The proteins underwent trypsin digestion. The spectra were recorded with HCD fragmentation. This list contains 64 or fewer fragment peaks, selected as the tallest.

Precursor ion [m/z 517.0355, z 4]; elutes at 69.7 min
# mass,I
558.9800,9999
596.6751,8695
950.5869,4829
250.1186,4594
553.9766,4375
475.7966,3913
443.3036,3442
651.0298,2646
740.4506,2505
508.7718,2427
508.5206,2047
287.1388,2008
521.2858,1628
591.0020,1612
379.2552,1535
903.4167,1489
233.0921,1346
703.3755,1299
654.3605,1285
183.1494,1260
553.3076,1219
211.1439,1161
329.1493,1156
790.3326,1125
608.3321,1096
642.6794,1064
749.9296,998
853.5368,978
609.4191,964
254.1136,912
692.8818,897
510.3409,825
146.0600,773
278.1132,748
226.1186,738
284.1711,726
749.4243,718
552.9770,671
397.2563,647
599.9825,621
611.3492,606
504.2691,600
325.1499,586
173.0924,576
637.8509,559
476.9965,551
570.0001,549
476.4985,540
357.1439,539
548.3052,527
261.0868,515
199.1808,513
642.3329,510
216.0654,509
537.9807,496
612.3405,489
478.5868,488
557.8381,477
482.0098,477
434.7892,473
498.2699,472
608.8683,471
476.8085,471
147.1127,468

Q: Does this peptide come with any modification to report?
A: Yes - carbamidomethylation on C7.

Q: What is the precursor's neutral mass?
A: The neutral mass is 2064.113 Da, from (m/z − 1.00728) × 4.

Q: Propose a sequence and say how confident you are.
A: NYLLRMC[Carbamidomethyl]NDLLRRLSK (99%)

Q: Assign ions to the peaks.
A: {"y1": 147.1127, "a2": 250.1186, "b2-NH3": 261.0868, "b2": 278.1132, "y7-NH3²⁺": 434.7892, "y7²⁺": 443.3036, "y12³⁺": 521.2858, "y9²⁺": 557.8381, "y13³⁺": 558.9800, "y14³⁺": 596.6751, "y10²⁺": 637.8509, "y15³⁺": 651.0298, "y11²⁺": 703.3755}

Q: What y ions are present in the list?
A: y1, y7, y9, y10, y11, y12, y13, y14 and y15.

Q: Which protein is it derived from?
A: THO complex subunit 1 (THOC1, Q96FV9), residues 134 to 149.